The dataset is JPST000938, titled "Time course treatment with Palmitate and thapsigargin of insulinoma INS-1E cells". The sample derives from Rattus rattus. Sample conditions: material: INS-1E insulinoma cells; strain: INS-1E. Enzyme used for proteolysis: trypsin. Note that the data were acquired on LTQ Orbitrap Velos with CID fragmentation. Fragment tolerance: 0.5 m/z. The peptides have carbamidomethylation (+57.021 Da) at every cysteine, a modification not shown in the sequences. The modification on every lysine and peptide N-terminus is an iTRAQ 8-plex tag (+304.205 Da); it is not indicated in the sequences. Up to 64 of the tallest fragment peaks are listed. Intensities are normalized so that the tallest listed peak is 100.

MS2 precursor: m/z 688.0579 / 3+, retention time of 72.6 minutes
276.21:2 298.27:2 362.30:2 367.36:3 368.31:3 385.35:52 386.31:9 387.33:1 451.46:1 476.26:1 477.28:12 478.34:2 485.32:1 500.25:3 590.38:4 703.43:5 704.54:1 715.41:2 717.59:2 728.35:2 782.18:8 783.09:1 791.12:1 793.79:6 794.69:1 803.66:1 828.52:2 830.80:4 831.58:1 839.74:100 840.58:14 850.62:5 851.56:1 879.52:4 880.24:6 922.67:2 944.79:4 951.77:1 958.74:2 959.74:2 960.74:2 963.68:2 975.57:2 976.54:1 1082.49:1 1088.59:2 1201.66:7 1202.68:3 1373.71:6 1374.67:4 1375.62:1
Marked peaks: y3 = 385.35, y4 = 500.25, y13++ = 793.79, b2 = 477.28, b3 = 590.38, b4 = 703.43, b5 = 850.62, b6 = 963.68, b11++ = 782.18, b12++ = 839.74, b14++ = 944.79, y3-NH3 = 368.31, y3 iso1 = 386.31, b2 iso1 = 478.34, b4 iso1 = 704.54, b5 iso1 = 851.56
Matches: {"GDLLFLTNRVEDPIR": 0.99}
Formula: C85[13C]7H152N25[15N]O27 | Monoisotopic mass: 2061.1525 Da | Share of listed intensity explained: 71% | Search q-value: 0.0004 | Order not fixed by the main ion series: G1-D2, T7-E11, P13-I14